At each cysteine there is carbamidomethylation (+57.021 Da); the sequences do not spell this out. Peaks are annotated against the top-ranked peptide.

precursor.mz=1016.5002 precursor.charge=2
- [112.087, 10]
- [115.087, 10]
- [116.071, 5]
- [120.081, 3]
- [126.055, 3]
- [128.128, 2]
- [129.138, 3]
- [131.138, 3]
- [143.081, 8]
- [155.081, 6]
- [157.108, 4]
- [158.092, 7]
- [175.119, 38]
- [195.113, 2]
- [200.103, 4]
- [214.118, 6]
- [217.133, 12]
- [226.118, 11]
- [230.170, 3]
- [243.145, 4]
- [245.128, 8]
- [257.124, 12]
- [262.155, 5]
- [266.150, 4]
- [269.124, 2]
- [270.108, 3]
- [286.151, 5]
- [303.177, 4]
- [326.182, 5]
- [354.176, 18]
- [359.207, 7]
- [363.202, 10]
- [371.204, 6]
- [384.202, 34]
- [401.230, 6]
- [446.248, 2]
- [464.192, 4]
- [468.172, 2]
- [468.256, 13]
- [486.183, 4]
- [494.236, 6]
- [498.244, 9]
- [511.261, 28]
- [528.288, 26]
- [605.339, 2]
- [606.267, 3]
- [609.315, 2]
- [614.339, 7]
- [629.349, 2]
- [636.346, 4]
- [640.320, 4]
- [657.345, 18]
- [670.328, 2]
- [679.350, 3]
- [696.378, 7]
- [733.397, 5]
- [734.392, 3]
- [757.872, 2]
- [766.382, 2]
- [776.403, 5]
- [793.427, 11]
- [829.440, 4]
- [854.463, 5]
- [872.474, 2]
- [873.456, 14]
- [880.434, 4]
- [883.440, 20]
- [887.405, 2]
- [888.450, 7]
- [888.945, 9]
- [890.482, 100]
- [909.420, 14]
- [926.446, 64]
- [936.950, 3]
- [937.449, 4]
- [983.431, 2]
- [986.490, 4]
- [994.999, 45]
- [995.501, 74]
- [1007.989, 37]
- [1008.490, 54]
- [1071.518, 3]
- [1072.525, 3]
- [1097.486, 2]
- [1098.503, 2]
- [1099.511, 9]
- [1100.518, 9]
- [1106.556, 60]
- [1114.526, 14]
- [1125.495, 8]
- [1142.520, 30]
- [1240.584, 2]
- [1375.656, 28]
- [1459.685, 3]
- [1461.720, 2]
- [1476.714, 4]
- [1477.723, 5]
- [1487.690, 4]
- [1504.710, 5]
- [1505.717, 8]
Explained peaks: {"175.119": "y1 +R", "303.177": "y2 +Q", "528.288": "y5 +PGA", "696.378": "y7 +PA", "793.427": "y8 +P", "890.482": "y9 +P", "1106.556": "y11 +SE", "1375.656": "y14 +PGD", "766.382": "y15(2+) +R", "888.450": "y17(2+) +PF", "143.081": "b1 +[Carbamyl]-V", "257.124": "b2 +N", "354.176": "b3 +P", "657.345": "b5 +FR", "926.446": "b8 +PGD", "1142.520": "b10 +SE", "1504.710": "b14", "157.108": "y1-H2O", "158.092": "y1-NH3", "286.151": "y2-NH3", "511.261": "y5-NH3", "679.350": "y7-NH3", "776.403": "y8-NH3", "873.456": "y9-NH3", "757.872": "y15-NH3(2+)", "936.950": "y18-NH3(2+)", "640.320": "b5-NH3", "909.420": "b8-NH3", "1125.495": "b10-NH3", "1487.690": "b14-NH3", "115.087": "a1", "326.182": "a3", "629.349": "a5", "1114.526": "a10", "1476.714": "a14", "1007.989": "precursor-NH3(2+)", "155.081": "int PG", "195.113": "int PP", "200.103": "int AQ", "217.133": "int PF-CO", "226.118": "int APG", "245.128": "int PF", "266.150": "int PPA", "270.108": "int PGD", "363.202": "int PPPA", "401.230": "int PFR", "486.183": "int PGDSE", "670.328": "int PFRPGD", "112.087": "immonium R-NH3", "120.081": "immonium F", "888.945": "y17(2+) isotope", "937.449": "y18-NH3(2+) isotope", "1008.490": "precursor-NH3(2+) isotope", "1477.723": "a14 isotope", "1505.717": "b14 isotope"}
Match: [Carbamyl]-VNPFRPGDSEPPPAPGAQR (0.99)
Elemental formula: C88H134N28O28
Theoretical neutral mass: 2030.9922 Da
Mass error: -3.1 ppm
Backbone bonds with an ion: 12 of 18
From protein: Zyxin (ZYX, Q15942)
Protein's organism: Homo sapiens
Order not fixed by the main ion series: P6-D8, S9-E10, P13-A14, P15-A17

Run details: Sample species: Homo sapiens. Enzyme used for proteolysis: trypsin. Fragmentation was done with HCD.